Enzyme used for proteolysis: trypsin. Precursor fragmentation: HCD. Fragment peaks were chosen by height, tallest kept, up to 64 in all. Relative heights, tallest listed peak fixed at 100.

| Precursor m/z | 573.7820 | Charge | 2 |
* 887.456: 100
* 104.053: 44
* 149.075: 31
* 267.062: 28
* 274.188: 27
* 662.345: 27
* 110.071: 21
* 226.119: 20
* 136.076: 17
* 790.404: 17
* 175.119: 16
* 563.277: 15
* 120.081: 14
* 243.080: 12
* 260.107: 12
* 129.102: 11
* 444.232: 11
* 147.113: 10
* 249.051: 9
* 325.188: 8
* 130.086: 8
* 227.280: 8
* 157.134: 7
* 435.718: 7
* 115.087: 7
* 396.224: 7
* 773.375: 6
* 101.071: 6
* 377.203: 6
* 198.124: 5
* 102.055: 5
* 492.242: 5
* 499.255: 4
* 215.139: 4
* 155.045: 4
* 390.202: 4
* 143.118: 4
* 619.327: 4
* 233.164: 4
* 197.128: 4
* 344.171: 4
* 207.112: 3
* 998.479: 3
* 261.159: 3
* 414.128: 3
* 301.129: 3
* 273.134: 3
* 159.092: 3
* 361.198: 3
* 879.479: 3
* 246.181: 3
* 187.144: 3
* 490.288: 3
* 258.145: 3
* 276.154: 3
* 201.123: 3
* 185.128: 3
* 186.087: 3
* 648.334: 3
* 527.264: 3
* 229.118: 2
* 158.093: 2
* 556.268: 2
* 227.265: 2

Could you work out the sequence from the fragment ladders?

The neutral mass is 1145.549 Da for the 2+ precursor at m/z 573.7820.

y series | from C-terminus | start H2O + H+ (19.018):
y1 175.119: +156.101 = R
y2 361.198: +186.079 = W
y3 492.242: +131.044 = M
y4 563.277: +71.035 = A
y5 662.345: +99.068 = V
y6 790.404: +128.059 = Q
y7 887.456: +97.052 = P
MH+ minus the last y ion: 259.10 = perhaps C + R, or M + Q (order unknown)

Putting the steps together: [259.10 Da]PQVAMWR. This is not a full sequence.

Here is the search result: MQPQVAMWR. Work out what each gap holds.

- MQ: calculated 259.099, observed 259.10
Its calculated mass is 1145.547 Da, and the precursor gives 1145.549.

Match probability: 99%
Marked peaks: y(7) (887.456), imm. M (104.053), y(5) (662.345), internal-QP (226.119), y(6) (790.404), y(1) (175.119), y(4) (563.277), b(2)-NH3 (243.080), b(2) (260.107), y(7)^2 (444.232), internal-PQV (325.188), y(7)-NH3^2 (435.718), internal-PQVA (396.224), y(6)-NH3 (773.375), imm. Q (101.071), internal-QP-CO (198.124), y(3) (492.242), y(2)-NH3 (344.171), y(8)-NH3 (998.479), imm. W (159.092), y(2) (361.198), internal-PQVAM (527.264), y(1)-NH3 (158.093)